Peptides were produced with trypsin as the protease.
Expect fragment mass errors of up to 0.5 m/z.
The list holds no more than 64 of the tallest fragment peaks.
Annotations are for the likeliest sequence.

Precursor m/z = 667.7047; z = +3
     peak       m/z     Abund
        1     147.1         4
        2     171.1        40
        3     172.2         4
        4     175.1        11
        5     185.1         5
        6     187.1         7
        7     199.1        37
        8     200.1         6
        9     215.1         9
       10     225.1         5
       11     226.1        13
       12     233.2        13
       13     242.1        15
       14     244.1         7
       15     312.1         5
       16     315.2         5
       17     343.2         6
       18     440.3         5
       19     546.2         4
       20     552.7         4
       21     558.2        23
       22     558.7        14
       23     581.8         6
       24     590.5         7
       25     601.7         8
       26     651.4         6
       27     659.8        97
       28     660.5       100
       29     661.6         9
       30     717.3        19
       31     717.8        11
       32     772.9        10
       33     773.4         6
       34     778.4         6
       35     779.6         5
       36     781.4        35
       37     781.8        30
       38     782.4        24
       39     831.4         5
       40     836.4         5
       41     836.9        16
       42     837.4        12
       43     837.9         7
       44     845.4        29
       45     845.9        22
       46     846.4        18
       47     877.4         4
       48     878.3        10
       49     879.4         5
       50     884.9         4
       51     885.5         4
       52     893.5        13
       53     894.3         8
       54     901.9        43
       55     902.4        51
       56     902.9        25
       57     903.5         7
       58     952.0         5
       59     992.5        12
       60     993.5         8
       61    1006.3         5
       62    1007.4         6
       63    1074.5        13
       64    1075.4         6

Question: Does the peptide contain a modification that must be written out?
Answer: No, none to report.

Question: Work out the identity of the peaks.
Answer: 171.1 a2; 175.1 y1; 199.1 b2; 312.1 b3; 440.3 b4; 601.7 y15^3; 659.8 y11^2; 717.3 y12^2; 781.4 y13^2; 845.4 y14^2; 877.4 y7-NH3; 902.4 y15^2

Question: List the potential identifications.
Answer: {"VVLQQDPQQAREHALLR": 0.99}

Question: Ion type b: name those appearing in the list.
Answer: b2, b3 and b4.

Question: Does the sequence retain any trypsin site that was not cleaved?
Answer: 1 missed, following R11.